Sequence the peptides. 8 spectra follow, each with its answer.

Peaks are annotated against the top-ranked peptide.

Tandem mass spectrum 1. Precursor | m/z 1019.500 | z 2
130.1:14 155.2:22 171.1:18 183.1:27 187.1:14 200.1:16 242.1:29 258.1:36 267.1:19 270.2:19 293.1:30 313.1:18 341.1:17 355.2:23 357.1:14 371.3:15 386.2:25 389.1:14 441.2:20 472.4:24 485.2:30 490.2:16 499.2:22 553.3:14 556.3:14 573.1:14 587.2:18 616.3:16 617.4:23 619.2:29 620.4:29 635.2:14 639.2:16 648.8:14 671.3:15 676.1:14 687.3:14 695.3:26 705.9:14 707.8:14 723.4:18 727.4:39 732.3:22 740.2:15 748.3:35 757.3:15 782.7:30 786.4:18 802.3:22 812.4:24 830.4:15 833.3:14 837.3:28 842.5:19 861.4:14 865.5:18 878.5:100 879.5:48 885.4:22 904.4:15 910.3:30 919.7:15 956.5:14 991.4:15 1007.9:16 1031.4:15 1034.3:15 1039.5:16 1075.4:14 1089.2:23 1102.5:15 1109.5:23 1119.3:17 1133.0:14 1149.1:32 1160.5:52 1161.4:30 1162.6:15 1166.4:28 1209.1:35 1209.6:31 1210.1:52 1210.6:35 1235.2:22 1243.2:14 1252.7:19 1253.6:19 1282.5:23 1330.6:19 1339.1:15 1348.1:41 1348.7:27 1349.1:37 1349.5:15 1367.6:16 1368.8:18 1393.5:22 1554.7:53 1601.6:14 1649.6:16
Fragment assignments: 389.1 (y3 +EIK) | 878.5 (y7) | 1252.7 (y11) | 1367.6 (y12 +D) | 200.1 (b2 +KA) | 386.2 (b3 +W) | 485.2 (b4 +V) | 671.3 (b5 +W) | 786.4 (b6 +D) | 1160.5 (b10) | 1649.6 (b14) | 130.1 (y1-NH3) | 242.1 (y2-H2O) | 371.3 (y3-H2O) | 861.4 (y7-NH3) | 183.1 (b2-NH3) | 879.5 (y7 iso1) | 1161.4 (b10 iso1)
Match: KAWVWDDSGDPTKYEIK
Confidence in the match: strong, 90%
Species: Trichodesmium erythraeum; Precursor neutral mass: 2036.985 Da

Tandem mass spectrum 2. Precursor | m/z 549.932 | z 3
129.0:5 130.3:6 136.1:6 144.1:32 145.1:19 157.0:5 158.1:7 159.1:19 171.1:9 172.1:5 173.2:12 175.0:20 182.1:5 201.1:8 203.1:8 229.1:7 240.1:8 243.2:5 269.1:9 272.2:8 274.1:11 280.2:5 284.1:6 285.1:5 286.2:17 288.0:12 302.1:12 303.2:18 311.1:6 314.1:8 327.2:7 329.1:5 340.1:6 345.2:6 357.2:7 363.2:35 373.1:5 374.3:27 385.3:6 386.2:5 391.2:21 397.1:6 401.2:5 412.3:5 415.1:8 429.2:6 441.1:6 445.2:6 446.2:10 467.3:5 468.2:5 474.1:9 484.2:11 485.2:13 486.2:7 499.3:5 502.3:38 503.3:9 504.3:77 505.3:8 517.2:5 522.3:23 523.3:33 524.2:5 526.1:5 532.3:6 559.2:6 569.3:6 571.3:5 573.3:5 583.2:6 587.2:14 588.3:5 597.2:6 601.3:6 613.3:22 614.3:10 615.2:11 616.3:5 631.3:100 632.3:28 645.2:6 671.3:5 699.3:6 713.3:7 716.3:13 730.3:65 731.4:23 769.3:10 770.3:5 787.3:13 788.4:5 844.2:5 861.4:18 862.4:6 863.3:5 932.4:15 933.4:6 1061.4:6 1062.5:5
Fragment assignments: 175.0 (y1 +R) | 303.2 (y2 +Q) | 374.3 (y3 +A) | 502.3 (y4 +Q) | 631.3 (y5 +E) | 730.3 (y6 +V) | 861.4 (y7 +M) | 932.4 (y8 +A) | 1061.4 (y9 +E) | 173.2 (b2 +TA) | 288.0 (b3 +D) | 474.1 (b4 +W) | 587.2 (b5 +L) | 716.3 (b6 +E) | 787.3 (b7 +A) | 158.1 (y1-NH3) | 286.2 (y2-NH3) | 357.2 (y3-NH3) | 484.2 (y4-H2O) | 485.2 (y4-NH3) | 613.3 (y5-H2O) | 522.3 (y9-H2O++) | 569.3 (b5-H2O) | 769.3 (b7-H2O) | 159.1 (immonium W) | 503.3 (y4 iso1) | 588.3 (b5 iso1) | 632.3 (y5 iso1) | 731.4 (y6 iso1) | 770.3 (b7-H2O iso1) | 788.4 (b7 iso1) | 862.4 (y7 iso1) | 933.4 (y8 iso1) | 1062.5 (y9 iso1)
Match: TADWLEAMVEQAQR
Confidence in the match: very strong, 99%
Species: Trichodesmium erythraeum; Precursor neutral mass: 1646.774 Da

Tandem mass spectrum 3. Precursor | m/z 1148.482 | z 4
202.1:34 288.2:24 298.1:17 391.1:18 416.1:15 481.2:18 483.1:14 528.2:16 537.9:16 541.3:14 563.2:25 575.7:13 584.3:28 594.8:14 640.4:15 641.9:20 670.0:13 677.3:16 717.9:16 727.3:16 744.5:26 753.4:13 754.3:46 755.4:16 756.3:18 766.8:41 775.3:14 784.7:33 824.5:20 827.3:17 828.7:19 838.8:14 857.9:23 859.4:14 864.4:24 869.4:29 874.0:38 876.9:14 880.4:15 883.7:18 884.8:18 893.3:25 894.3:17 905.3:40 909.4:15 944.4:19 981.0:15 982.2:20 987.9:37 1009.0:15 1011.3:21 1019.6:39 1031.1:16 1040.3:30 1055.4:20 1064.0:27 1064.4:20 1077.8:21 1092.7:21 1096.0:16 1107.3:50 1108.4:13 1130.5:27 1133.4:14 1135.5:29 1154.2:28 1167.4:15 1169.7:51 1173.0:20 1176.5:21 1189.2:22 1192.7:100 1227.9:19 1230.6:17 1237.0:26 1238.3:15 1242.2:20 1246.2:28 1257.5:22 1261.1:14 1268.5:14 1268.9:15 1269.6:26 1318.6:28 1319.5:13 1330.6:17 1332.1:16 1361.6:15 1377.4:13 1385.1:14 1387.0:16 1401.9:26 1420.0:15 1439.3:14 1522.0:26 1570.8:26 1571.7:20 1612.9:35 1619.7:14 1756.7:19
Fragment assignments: 754.3 (y6) | 869.4 (y7 +D) | 1268.5 (y11) | 987.9 (y17++) | 1439.3 (y25++) | 1009.0 (y26+++ +M[Oxidation]) | 202.1 (b2 +SN) | 1167.4 (b10) | 584.3 (b10++) | 784.7 (b14++) | 857.9 (b15++ +M[Oxidation]) | 1135.5 (y10-H2O) | 298.1 (b3-NH3) | 755.4 (y6 iso1)
Match: SNILC[Carbamidomethyl]HFSHAGIDDM[Oxidation]ADNTC[Carbamidomethyl]HFGLNNM[Oxidation]FADNGLDDAYETR
Confidence in the match: strong, 90%
Species: Trichodesmium erythraeum; Precursor neutral mass: 4589.899 Da

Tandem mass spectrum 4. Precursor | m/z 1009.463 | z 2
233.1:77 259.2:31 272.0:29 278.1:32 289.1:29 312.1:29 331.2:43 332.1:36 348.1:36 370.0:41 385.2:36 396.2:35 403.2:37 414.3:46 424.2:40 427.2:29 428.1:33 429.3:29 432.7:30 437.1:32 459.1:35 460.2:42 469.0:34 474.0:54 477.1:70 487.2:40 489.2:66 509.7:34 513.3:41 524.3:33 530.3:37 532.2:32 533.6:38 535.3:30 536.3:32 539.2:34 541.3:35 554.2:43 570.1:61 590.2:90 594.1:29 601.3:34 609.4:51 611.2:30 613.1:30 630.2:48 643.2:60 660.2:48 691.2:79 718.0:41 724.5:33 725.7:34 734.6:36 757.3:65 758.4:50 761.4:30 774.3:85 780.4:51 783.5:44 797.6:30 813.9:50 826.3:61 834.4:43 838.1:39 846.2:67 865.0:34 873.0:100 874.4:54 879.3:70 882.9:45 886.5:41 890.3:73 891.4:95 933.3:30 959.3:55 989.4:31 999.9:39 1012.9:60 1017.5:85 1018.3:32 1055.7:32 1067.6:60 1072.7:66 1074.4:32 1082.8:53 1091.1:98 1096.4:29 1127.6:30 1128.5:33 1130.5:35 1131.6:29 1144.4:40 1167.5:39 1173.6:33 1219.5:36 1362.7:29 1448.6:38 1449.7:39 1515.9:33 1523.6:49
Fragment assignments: 348.1 (y3 +NSK) | 477.1 (y4 +E) | 590.2 (y5 +I) | 774.3 (y7 +LA) | 1017.5 (y9 +DQ) | 1130.5 (y10 +I) | 403.2 (b4) | 1131.6 (y10 iso1)
Match: DDGDNEELIDQLAIENSK
Confidence in the match: strong, 90%
Species: Trichodesmium erythraeum; Precursor neutral mass: 2016.911 Da

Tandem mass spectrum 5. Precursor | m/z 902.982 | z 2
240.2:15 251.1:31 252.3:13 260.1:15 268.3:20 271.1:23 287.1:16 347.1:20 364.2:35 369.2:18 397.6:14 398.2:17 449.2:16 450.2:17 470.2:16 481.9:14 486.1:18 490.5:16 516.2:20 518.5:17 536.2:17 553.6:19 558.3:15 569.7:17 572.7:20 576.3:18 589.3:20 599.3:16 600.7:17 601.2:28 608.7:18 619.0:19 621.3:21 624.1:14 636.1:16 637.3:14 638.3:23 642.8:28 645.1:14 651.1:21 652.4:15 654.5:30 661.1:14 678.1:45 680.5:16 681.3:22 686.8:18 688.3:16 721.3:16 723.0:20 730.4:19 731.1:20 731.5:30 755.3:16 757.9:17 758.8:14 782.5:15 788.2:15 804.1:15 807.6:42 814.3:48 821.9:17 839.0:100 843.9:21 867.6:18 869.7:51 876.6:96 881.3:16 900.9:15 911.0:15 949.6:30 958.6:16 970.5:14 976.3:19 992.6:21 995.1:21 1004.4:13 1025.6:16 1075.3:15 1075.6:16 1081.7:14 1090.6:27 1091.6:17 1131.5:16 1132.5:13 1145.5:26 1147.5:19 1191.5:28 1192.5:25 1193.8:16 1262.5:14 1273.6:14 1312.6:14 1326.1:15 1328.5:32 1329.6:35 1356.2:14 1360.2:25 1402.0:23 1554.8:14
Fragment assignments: 601.2 (y5) | 730.4 (y6 +E) | 1090.6 (y10) | 1191.5 (y11 +T) | 1328.5 (y12 +H) | 721.3 (y13++ +L) | 1554.8 (y14 +I) | 251.1 (b2 +LH) | 364.2 (b3 +I) | 1075.6 (b10) | 271.1 (y2-NH3) | 449.2 (a4) | 1091.6 (y10 iso1) | 1192.5 (y11 iso1)
Match: LHILHTSTGDEAELLR
Confidence in the match: strong, 90%
Species: Trichodesmium erythraeum; Precursor neutral mass: 1803.949 Da

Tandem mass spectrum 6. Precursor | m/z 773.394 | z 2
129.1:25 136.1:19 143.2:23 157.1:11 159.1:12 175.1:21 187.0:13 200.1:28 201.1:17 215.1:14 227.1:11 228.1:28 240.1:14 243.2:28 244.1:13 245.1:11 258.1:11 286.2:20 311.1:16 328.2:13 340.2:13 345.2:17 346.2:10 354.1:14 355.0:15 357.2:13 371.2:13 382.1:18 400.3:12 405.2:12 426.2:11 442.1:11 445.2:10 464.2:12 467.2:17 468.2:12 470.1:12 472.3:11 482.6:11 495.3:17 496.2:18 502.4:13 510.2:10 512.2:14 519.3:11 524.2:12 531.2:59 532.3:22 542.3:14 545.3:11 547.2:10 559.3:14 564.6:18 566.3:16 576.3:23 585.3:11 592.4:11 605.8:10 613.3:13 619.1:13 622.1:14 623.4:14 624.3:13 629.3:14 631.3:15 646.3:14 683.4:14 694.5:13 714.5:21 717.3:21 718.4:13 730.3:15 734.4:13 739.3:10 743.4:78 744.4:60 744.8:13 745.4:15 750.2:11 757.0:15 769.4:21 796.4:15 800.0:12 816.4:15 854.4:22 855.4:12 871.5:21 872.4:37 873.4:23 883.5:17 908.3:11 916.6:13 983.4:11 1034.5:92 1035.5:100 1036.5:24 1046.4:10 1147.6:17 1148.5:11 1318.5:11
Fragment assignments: 175.1 (y1 +R) | 345.2 (y3 +AV) | 531.2 (y4 +W) | 646.3 (y5 +D) | 743.4 (y6 +P) | 871.5 (y7 +Q) | 1034.5 (y8 +Y) | 1147.6 (y9 +I) | 1318.5 (y11 +GN) | 744.8 (y13++ +VA) | 157.1 (b2 +GV) | 228.1 (b3 +A) | 512.2 (b6 +GNI) | 328.2 (y3-NH3) | 629.3 (y5-NH3) | 854.4 (y7-NH3) | 382.1 (b5-NH3) | 495.3 (b6-NH3) | 129.1 (a2) | 200.1 (a3) | 371.2 (a5) | 136.1 (immonium Y) | 159.1 (immonium W) | 532.3 (y4 iso1) | 855.4 (y7-NH3 iso1) | 1148.5 (y9 iso1)
Match: GVAGNIYQPDWAVR
Confidence in the match: very strong, 99%
Species: Trichodesmium erythraeum; Precursor neutral mass: 1544.773 Da

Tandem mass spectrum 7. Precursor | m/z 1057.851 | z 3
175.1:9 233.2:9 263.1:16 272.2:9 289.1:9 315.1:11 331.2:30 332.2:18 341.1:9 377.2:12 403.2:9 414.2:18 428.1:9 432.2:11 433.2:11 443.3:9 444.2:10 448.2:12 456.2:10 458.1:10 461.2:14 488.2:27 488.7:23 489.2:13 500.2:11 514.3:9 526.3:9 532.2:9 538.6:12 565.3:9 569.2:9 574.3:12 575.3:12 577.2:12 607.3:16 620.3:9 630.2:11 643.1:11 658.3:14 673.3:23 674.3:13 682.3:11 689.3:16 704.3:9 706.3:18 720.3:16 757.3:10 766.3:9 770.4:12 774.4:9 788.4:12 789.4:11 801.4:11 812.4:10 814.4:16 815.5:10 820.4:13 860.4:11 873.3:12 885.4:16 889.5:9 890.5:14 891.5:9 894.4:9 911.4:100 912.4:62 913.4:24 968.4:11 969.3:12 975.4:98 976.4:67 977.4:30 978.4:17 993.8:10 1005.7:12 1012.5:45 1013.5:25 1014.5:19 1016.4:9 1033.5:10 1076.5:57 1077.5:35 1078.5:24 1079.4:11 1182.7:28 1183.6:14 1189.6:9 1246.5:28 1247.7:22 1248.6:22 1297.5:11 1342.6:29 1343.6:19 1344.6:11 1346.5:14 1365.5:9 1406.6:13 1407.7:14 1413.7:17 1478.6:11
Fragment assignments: 175.1 (y1 +R) | 331.2 (y3 +GV) | 607.3 (y5 +M[Oxidation]E) | 720.3 (y6 +L) | 975.4 (y9 +PGT) | 488.2 (y9++) | 1076.5 (y10 +T) | 1189.6 (y11 +I) | 1406.6 (y13 +C[Carbamidomethyl]G) | 263.1 (b2 +VY) | 377.2 (b3 +N) | 448.2 (b4 +A) | 577.2 (b5 +E) | 706.3 (b6 +E) | 890.5 (b8 +LA) | 812.4 (b15++) | 860.4 (y8-H2O) | 1016.4 (b10-H2O) | 1346.5 (b13-NH3) | 1246.5 (y12 or b12-H2O) | 891.5 (b8 iso1) | 976.4 (y9 iso1) | 1077.5 (y10 iso1) | 1407.7 (y13 iso1)
Match: VYNAEELASGETVLFAAC[Carbamidomethyl]GITPGTLM[Oxidation]EGVR
Confidence in the match: very strong, 99%
Species: Trichodesmium erythraeum; Precursor neutral mass: 3170.531 Da

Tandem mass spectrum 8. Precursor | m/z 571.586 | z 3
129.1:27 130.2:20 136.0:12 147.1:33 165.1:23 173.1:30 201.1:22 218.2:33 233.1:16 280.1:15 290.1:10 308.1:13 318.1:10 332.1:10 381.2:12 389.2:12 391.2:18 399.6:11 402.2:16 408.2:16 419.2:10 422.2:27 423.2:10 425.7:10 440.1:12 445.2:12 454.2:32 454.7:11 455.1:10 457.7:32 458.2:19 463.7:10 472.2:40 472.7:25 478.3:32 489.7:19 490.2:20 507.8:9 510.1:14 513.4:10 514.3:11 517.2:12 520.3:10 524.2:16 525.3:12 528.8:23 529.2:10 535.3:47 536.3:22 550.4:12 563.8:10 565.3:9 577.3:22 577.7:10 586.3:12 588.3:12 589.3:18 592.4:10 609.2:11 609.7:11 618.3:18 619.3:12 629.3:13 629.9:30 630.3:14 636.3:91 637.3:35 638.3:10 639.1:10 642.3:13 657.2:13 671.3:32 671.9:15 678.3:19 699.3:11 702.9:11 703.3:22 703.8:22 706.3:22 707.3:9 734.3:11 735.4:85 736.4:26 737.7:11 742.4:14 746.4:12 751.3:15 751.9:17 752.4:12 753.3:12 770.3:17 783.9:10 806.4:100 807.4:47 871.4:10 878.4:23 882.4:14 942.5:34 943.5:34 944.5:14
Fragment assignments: 147.1 (y1 +K) | 218.2 (y2 +A) | 381.2 (y3 +Y) | 478.3 (y4 +P) | 535.3 (y5 +G) | 636.3 (y6 +T) | 735.4 (y7 +V) | 806.4 (y8 +A) | 472.2 (y9++ +H) | 528.8 (y10++ +L) | 629.9 (y12++ +DS) | 703.3 (y13++ +M[Oxidation]) | 308.1 (b2 +M[Oxidation]C[Carbamidomethyl]) | 657.2 (b5 +M[Oxidation]DS) | 770.3 (b6 +L) | 454.2 (b7++ +H) | 489.7 (b8++ +A) | 129.1 (y1-H2O) | 201.1 (y2-NH3) | 280.1 (a2) | 618.3 (b11++ or y6-H2O) | 136.0 (immonium Y) | 536.3 (y5 iso1) | 637.3 (y6 iso1) | 736.4 (y7 iso1) | 807.4 (y8 iso1)
Match: M[Oxidation]C[Carbamidomethyl]M[Oxidation]DSLHAVTGPYAK
Confidence in the match: very strong, 99%
Species: Trichodesmium erythraeum; Precursor neutral mass: 1711.736 Da

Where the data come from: Taxonomy: Trichodesmium erythraeum IMS101. Trichodesmium erythraeum IMS101 was grown under replete, iron-limited, phosphorus-limited and Fe/P co-limited conditions. Cell lines had been selected under 380 or 750 ppm CO2 for about 7 years. The study compares label-free proteomes across nutrient and CO2 treatments with three biological replicates each. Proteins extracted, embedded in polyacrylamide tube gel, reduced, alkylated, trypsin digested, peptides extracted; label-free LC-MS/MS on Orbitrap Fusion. Recorded for this sample: strain: IMS101. The digest was prepared with trypsin. For these measurements the instrument was Orbitrap Fusion. Fragment masses are of low resolution, good to about 0.5 m/z.